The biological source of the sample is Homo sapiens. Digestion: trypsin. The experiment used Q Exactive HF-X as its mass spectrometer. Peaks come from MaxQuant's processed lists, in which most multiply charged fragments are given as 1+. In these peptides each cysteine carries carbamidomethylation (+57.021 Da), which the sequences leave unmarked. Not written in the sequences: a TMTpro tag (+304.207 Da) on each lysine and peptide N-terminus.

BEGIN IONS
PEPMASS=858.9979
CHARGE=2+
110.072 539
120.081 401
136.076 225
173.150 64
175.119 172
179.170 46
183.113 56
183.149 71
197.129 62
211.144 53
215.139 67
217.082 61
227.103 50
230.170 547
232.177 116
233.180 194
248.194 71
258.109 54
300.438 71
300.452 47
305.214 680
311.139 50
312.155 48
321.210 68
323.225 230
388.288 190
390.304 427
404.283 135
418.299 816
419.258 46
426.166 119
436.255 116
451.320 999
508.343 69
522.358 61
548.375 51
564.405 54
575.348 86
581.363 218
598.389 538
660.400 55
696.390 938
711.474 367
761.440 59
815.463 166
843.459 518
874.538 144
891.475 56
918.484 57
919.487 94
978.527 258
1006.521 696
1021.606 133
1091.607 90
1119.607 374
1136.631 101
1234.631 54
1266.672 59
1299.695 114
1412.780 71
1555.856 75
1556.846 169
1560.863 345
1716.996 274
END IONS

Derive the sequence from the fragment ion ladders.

Since the precursor at m/z 858.9979 has charge 2+, its neutral mass is 1715.981 Da.

y ladder as read from the C-terminus, with water plus a proton (19.018) as the base:
y1 451.320: +432.302 = K(+304.21)
y2 598.389: +147.069 = F
y3 711.474: +113.085 = L/I
y4 874.538: +163.064 = Y
y5 1021.606: +147.068 = F
y6 1136.631: +115.025 = D
y7 1299.695: +163.064 = Y
From: last y ion; to: whole peptide (MH+); difference: 417.29 = L/I with the terminal +304.21

b-ion series, N-terminus onward, starting at 1.007 (a proton):
b1 418.299: +417.292 = L/I with the terminal +304.21
b2 581.363: +163.064 = Y
b3 696.390: +115.027 = D
b4 843.459: +147.069 = F
b5 1006.521: +163.062 = Y
b6 1119.607: +113.086 = L/I
b7 1266.672: +147.065 = F
Remainder from the last b ion to MH+ minus water: 432.31 = K(+304.21)

The match is LYDFYLFK (calculated mass 1715.978 Da). The steps do not tell L from I, so the letters chosen there are not shown by the ladders.

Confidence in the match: 99%
Fragment ions: 451.32 y1+, 696.39 b3+, 418.30 b1+, 1006.52 b5+, 305.21 cleaved tag, 598.39 y2+, 843.46 b4+, 390.30 a1+, 120.08 F immonium, 1119.61 b6+, 711.47 y3+, 1717.00 precursor+, 978.53 a5+, 136.08 Y immonium, 581.36 b2+, 815.46 a4+, 874.54 y4+, 1021.61 y5+, 426.17 YDF internal, 1299.70 y7+, 1136.63 y6+, 1091.61 a6+, 1266.67 b7+, 311.14 FY internal